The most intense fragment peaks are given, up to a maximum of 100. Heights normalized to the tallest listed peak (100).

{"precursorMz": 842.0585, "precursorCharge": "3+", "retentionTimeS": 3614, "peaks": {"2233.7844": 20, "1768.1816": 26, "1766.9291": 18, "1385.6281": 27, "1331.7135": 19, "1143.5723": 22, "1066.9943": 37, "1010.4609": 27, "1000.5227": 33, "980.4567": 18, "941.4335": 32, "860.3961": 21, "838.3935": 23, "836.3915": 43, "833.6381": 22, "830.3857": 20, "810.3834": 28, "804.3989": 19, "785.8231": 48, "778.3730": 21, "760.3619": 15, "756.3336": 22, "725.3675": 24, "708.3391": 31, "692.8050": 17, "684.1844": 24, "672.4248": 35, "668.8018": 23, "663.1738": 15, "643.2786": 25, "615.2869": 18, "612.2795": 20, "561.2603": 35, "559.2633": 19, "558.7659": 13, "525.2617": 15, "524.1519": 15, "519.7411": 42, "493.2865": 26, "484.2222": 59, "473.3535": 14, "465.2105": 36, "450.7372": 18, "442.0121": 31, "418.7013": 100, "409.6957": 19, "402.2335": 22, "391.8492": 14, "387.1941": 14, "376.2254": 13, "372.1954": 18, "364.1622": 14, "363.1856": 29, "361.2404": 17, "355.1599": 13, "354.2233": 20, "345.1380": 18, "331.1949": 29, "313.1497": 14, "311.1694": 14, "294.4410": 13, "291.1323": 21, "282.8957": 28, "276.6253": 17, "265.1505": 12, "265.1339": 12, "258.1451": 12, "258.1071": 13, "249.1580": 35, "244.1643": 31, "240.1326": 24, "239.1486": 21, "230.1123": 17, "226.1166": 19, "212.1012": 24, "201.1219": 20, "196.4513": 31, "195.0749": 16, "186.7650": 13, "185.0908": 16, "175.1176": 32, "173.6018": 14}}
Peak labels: 364.1622 (y3 +C[Carbamidomethyl]GK); 465.2105 (y4 +T); 612.2795 (y5 +F); 725.3675 (y6 +L); 363.1856 (y6²⁺); 941.4335 (y8 +TD); 1385.6281 (y13); 708.3391 (b6); 836.3915 (b7 +Q); 418.7013 (b7²⁺); 484.2222 (b8²⁺ +M); 519.7411 (b9²⁺ +A); 409.6957 (b7-H2O²⁺); 561.2603 (b10-H2O²⁺); 668.8018 (b13-H2O²⁺); 345.1380 (int QTD)
Sequences that fit:
#1 EAVRDHQMATTGGTQTDLFTC[Carbamidomethyl]GK (0.90)
Modifications: carbamidomethylation on C21
Precursor mass error: +2.2 ppm
Explained intensity: 29%
Organism: Sparus aurata
Measured neutral mass: 2523.154 Da
Residues whose order the peaks leave open: E1-H6, T11-Q15, T16-D17, C21-K23

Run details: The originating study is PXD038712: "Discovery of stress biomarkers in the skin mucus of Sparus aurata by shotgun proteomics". The analysed material came from Sparus aurata. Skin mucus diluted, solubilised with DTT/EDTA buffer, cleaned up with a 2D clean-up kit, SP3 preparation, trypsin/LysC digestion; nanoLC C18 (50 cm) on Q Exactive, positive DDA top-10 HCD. The sample: material: skin mucus; treatment: hypoxia. The enzyme used for digestion was trypsin. The instrument was Q Exactive.